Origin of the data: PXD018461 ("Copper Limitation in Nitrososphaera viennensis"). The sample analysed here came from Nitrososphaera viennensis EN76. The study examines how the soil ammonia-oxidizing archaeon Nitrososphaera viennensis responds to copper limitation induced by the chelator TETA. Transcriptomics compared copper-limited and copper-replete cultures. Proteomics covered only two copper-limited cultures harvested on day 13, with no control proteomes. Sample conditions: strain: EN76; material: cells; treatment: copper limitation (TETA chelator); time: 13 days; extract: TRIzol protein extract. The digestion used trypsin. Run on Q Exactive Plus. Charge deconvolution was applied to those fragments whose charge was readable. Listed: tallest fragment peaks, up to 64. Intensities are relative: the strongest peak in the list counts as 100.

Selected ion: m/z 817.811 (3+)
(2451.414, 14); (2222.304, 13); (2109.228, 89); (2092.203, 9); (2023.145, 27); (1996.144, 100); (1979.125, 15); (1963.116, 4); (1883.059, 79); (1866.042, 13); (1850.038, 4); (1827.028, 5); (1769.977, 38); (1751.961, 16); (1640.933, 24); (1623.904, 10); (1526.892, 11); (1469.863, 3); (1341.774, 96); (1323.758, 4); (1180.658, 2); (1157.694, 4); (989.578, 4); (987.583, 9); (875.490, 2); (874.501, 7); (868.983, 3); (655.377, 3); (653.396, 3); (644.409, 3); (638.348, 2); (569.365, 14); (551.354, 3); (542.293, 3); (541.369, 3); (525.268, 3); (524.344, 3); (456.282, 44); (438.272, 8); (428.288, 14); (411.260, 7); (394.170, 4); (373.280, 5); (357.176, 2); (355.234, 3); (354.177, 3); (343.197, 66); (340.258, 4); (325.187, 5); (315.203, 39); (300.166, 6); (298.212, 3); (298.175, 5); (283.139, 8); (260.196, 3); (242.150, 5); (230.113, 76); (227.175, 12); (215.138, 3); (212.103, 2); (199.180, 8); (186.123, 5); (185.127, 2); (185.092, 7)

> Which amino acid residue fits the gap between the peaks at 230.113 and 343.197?
The distance between the peaks is 113.084, which fits the residue mass of leucine or isoleucine (L/I), 113.084.

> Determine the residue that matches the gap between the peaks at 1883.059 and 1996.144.
The observed gap, 113.085, agrees with the residue mass of leucine or isoleucine (L/I), 113.084.

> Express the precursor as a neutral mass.
Evaluating 3 × (m/z − 1.00728) gives 2450.411 Da.

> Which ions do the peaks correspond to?
260.196  y2
373.280  y3
644.409  y5
874.501  y7
987.583  y8
1157.694  y10
1341.774  y12
1469.863  y13
1526.892  y14
1640.933  y15
1769.977  y16
1883.059  y17
1996.144  y18
2109.228  y19
2222.304  y20
230.113  b3
343.197  b4
456.282  b5
569.365  b6
1323.758  y12-18
1623.904  y15-17
1751.961  y16-18
1866.042  y17-17
1979.125  y18-17
989.578  y18-18^2+
2092.203  y19-17
212.103  b3-18
325.187  b4-18
438.272  b5-18
551.354  b6-18
315.203  a4
428.288  a5
541.369  a6
2451.414  prec
185.092  PS internal
185.127  AI internal
186.123  GK internal
199.180  II-28 internal
215.138  IT internal
227.175  II internal
242.150  GAI internal
298.212  AII internal
300.166  NGK internal
340.258  III internal
355.234  GAII internal
357.176  LEN internal

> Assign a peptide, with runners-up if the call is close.
TGAIIILENGKPSGIITERDILK - almost certain

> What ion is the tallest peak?
The peak at m/z 1996.144 belongs to y18, i.e. the last 18 residues (ILENGKPSGIITERDILK), charge 1+.

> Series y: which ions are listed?
y2, y3, y5, y7, y8, y10, y12, y13, y14, y15, y16, y17, y18, y19 and y20.

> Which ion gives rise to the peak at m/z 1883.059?
Identity of m/z 1883.059: y17 - the last 17 residues (LENGKPSGIITERDILK), charge 1+.

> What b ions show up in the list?
b3, b4, b5 and b6.